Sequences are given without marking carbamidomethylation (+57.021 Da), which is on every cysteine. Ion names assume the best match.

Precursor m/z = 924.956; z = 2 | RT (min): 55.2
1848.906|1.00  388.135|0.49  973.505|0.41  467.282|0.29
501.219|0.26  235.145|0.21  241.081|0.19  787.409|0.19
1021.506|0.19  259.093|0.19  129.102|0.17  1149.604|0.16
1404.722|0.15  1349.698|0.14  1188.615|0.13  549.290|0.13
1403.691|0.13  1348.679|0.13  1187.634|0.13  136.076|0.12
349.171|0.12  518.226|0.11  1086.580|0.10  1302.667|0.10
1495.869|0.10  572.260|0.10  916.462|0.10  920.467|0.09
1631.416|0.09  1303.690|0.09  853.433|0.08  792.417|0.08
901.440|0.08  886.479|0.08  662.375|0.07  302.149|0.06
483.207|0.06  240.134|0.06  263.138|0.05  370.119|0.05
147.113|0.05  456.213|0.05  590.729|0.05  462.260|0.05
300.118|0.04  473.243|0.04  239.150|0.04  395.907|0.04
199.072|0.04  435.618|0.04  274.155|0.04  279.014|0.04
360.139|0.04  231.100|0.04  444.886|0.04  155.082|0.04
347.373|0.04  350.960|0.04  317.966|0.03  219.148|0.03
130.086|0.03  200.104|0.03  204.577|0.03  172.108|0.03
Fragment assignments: 129.102 [y1-H2O+], 130.086 [y1-NH3+], 147.113 [y1+], 231.100 [a2+], 241.081 [b2-H2O+], 259.093 [b2+], 349.171 [y3+], 360.139 [a3+], 370.119 [b3-H2O+], 388.135 [b3+], 462.260 [y4+], 483.207 [b4-H2O+], 501.219 [b4+], 549.290 [y5+], 572.260 [b5+], 662.375 [y6+], 787.409 [y14-NH3++], 920.467 [y8+], 1021.506 [y9+], 1149.604 [y10+], 1348.679 [y12+], 1848.906 [p+]
Interpretation: [+42.0106]-SEELAQKTEELSLDSK - 0.99
PTMs: acetylation on the N-terminus
Formula: C77H129N19O33
Share of listed intensity explained: 51%
From protein: Eukaryotic translation initiation factor 4E (TIF45, Q9P975)
Position in protein: 2-17
Observed mass: 1847.897 Da
Residues the ladder does not order: S1-E2, D14-S15

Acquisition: Derived from Candida albicans. Sample conditions: strain: T0; genotype: wild type; material: cells; medium: YPD; time: exponential phase (OD 1.0-1.5). Protease: trypsin. Instrument of acquisition: Q Exactive.